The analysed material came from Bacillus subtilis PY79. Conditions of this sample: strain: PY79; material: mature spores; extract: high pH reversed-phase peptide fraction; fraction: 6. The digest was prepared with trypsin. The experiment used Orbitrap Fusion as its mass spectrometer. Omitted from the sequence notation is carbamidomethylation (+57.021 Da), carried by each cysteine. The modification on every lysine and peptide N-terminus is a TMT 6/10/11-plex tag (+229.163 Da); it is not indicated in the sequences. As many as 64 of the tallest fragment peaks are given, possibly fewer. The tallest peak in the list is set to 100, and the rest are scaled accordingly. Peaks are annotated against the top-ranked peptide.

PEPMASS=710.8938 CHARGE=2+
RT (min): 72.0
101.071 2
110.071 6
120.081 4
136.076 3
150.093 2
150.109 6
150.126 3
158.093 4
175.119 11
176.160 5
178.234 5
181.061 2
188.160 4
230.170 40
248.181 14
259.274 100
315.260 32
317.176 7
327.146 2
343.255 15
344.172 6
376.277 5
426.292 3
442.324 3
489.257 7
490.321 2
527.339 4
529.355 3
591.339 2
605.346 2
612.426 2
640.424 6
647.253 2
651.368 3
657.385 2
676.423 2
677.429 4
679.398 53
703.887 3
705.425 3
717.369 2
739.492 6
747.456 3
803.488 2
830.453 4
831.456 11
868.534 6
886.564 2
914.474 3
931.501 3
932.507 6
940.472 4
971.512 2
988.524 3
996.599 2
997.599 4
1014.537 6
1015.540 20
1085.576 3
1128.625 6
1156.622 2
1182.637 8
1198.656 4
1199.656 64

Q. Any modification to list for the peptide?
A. Yes, this peptide carries oxidation on M2.

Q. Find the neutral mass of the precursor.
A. By the relation M = (m/z − 1.00728) × 2, M is 1419.773 Da.

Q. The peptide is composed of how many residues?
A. It has 9 residues.

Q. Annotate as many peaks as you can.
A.
y1 175.12
y3 489.26
y5 717.37
y6 830.45
y7 931.50
b1 343.26
b3 591.34
b5 803.49
y1-NH3 158.09
y2-NH3 344.17
y7-NH3 914.47
y8-CH4SO 1014.54
b2-CH4SO 426.29
b3-CH4SO 527.34
b4-CH4SO 640.42
b5-CH4SO 739.49
b6-CH4SO 868.53
b7-CH4SO 996.60
a1 315.26
imm. Q 101.07
tag ion 230.17

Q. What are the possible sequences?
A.
  IM[+15.9949]TLVEQWR: 99%

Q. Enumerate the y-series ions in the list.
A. y1, y3, y5, y6 and y7.